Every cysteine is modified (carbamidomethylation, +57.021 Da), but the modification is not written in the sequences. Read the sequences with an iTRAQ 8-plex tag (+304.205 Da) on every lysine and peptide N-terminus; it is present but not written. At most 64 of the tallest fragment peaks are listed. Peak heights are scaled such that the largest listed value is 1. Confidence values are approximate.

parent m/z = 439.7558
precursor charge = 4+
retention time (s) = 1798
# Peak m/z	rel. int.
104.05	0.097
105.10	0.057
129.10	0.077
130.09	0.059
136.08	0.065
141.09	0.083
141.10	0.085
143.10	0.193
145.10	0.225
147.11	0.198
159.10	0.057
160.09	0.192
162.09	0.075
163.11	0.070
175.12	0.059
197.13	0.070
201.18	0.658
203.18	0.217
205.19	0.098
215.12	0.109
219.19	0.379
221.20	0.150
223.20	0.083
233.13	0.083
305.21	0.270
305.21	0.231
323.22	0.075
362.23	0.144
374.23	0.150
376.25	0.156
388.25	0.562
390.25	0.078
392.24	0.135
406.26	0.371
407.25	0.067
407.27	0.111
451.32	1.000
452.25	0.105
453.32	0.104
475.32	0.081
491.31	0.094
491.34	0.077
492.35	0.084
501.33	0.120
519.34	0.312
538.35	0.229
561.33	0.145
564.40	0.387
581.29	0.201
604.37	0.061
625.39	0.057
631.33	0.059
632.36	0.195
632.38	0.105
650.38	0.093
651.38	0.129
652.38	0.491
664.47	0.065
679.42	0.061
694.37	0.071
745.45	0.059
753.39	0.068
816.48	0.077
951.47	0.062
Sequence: AQGAIAMASISK (almost certain)
Modified residues: only the fixed ones; Calculated mass: 1755.0174 Da; Error: -13.3 ppm; Share of listed intensity explained: 22%; Bonds covered: 7 of 11; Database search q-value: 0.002; Protein: Proteasome adapter and scaffold protein ECM29 (Ecpas, Q6PDI5); Residues: 1540-1551; Order not fixed by the main ion series: Q2-G3, M7-I10
Identified fragments:
mz,ion
451.32,y1
538.35,y2
376.25,b1
561.33,b3
632.36,b4
745.45,b5
816.48,b6
604.37,a4
104.05,imm. M
305.21,cleaved tag

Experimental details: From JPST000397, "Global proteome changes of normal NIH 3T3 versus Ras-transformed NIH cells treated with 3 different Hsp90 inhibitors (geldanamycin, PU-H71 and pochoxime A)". The sample is from Mus musculus. Sample details: material: cultured fibroblast cells; time: 24 h treatment; medium: DMEM with 10% fetal bovine serum; mixed in run: normal NIH-3T3 and Ras-transformed NIH-3T3 cells treated with vehicle (DMSO), geldanamycin, PU-H71 or pochoxime A. Proteins were proteolysed with trypsin. The mass spectrometer used for acquisition was TripleTOF 5600.